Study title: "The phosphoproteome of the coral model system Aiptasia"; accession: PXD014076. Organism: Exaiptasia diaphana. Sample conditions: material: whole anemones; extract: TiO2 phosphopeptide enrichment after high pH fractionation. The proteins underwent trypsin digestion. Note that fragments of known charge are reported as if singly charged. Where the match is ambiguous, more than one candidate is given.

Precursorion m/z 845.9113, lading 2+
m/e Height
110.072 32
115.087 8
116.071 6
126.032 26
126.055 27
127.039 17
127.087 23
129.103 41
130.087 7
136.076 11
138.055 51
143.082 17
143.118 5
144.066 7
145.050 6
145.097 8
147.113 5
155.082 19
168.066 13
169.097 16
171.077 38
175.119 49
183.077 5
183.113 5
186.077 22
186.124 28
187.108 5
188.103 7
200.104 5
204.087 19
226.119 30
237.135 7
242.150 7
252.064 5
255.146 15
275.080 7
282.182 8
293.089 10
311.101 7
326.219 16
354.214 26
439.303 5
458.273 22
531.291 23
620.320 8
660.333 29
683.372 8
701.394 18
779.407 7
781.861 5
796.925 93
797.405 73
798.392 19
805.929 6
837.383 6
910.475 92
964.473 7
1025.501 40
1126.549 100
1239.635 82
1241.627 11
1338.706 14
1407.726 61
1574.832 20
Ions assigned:
110.072 imm H
169.097 b2-17
175.119 y1
186.124 b2
255.146 b3-98
354.214 b4-98
531.291 y4
620.320 y10(2+)
660.333 y5
683.372 b7-98
781.861 y13(2+)
796.925 precursor-98(2+)
910.475 y7
1025.501 y8
1126.549 y9
1239.635 y10
1338.706 y11
1407.726 y12-98
Best hit: KGS[Phospho]VLTDIHEQVER
Confidence: 99%
Formula: C68H116N21O27P; Theoretical neutral mass: 1689.8087 Da; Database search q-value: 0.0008